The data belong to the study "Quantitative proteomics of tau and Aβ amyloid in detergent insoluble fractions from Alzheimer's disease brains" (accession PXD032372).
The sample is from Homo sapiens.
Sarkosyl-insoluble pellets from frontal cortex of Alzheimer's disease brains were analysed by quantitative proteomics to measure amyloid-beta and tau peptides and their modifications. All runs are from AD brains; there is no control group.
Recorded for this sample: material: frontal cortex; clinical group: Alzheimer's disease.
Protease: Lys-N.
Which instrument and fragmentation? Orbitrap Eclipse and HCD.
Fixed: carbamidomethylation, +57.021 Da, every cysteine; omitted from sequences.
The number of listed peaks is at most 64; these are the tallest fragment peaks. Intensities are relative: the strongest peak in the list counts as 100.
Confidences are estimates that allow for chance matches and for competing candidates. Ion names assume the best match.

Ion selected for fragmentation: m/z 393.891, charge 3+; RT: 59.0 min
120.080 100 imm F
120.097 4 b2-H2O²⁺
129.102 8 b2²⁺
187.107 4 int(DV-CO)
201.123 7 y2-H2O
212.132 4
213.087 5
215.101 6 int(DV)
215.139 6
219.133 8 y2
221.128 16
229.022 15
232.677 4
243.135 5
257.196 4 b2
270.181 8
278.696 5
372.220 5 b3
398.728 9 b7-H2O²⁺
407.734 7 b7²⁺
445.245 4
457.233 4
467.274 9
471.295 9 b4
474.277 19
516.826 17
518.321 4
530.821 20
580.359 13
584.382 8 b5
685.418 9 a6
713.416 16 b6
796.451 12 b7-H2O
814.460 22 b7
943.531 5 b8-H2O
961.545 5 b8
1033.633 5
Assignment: KKDVLETFTV
How sure: almost certain
Modified residues: none
Explained intensity: 61%
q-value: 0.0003
Protein: CD9 antigen (CD9, P21926)
Residues: 169-178
Protein's organism: Homo sapiens
Observed mass: 1178.651 Da